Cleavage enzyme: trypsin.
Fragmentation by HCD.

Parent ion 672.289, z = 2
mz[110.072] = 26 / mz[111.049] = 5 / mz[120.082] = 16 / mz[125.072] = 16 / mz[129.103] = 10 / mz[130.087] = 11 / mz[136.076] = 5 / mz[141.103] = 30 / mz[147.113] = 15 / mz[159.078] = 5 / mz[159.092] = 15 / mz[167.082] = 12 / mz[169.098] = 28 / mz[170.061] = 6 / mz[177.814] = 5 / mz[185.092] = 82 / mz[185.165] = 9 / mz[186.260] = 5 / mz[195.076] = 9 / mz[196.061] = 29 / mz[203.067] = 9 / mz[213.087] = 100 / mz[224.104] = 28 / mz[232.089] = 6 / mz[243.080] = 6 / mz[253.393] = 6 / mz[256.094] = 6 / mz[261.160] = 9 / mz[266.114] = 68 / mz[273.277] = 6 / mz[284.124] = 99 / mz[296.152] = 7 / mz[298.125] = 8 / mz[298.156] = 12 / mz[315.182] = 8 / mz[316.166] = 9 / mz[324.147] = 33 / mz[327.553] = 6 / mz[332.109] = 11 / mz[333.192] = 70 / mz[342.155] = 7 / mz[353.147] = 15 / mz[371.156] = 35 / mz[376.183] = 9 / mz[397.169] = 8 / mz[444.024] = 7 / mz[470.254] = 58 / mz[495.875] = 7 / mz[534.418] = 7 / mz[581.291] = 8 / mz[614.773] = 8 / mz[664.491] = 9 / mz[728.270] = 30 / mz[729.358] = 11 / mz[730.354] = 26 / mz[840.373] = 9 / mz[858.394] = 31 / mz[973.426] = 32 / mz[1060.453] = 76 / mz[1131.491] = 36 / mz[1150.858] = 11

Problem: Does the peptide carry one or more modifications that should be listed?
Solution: Yes, list deamidation on Q6.

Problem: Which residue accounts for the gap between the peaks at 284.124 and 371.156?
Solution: The observed gap, 87.032, agrees with the residue mass of serine (S), 87.032.

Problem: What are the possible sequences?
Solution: DPASDQ[+0.9840]MQHWK (95%) or DPASDQMQ[+0.9840]HWK (5%)
The doubt is over which residue is modified.

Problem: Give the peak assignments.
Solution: 213.087 is b2, 284.124 is b3, 185.092 is a2, 1060.453 is y8, 333.192 is y2, 266.114 is b3-18, 470.254 is y3, 1131.491 is y9, 371.156 is b4, 324.147 is internal HW, 973.426 is y7, 858.394 is y6, 141.103 is internal PA-28, 169.098 is internal PA, 110.072 is imm. H, 147.113 is y1, 353.147 is b4-18, 159.092 is imm. W, 130.087 is y1-17, 332.109 is internal SDQ[+0.9840], 729.358 is y5, 129.103 is y1-18, 316.166 is y2-17, 203.067 is internal SD, 195.076 is b2-18, 315.182 is y2-18, 614.773 is y10^2, 296.152 is internal HW-28, 159.078 is internal AS

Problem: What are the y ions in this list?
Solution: y1, y2, y3, y5, y6, y7, y8, y9 and y10.

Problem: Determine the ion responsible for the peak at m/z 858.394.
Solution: The peak at m/z 858.394 is y6: the last 6 residues (QMQHWK), charge 1+.